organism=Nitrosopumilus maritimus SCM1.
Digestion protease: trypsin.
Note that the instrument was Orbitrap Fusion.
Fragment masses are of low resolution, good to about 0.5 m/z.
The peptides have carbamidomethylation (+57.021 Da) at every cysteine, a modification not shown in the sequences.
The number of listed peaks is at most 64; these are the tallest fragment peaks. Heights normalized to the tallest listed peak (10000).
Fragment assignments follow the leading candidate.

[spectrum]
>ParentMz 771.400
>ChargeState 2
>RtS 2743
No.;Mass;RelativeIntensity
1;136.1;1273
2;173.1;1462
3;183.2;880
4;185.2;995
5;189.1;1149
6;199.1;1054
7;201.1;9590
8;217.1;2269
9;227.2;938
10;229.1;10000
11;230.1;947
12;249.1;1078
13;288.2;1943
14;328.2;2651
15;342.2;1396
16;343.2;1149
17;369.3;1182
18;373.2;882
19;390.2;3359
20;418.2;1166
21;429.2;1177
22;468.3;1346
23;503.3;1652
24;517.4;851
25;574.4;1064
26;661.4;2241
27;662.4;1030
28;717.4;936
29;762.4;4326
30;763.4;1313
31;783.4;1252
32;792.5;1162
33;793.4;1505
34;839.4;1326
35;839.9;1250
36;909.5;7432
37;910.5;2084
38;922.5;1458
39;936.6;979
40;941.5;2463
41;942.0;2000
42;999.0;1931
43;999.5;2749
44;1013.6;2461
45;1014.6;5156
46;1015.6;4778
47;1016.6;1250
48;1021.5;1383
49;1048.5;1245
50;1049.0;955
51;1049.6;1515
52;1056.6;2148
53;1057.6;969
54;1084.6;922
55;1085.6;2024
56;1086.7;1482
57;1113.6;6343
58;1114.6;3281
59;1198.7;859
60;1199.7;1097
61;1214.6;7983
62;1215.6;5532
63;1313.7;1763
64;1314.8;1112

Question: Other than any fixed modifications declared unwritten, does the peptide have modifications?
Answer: No reportable modification.

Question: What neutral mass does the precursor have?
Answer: The calculation (m/z − 1.00728) × 2 returns 1540.785 Da.

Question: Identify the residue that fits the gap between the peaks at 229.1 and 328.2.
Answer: With a residue mass of 99.1, valine (V) matches the gap of 99.1.

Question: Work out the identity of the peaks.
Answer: a2 (201.1); b2 (229.1); b3 (328.2); y3-NH3 (373.2); y3 (390.2); b4 (429.2); b5-H2O (468.3); y4 (503.3); y5 (574.4); y6 (661.4); y6 iso1 (662.4); y8 (909.5); y8 iso1 (910.5); b10-H2O (1021.5); y9 (1056.6); y9 iso1 (1057.6); y10 (1113.6); y10 iso1 (1114.6); y11 (1214.6); y11 iso1 (1215.6); y12 (1313.7); y12 iso1 (1314.8)

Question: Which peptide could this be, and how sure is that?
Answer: DIVTGFFTSAINEK
Estimated probability: 0.99
Competing matches: none in contention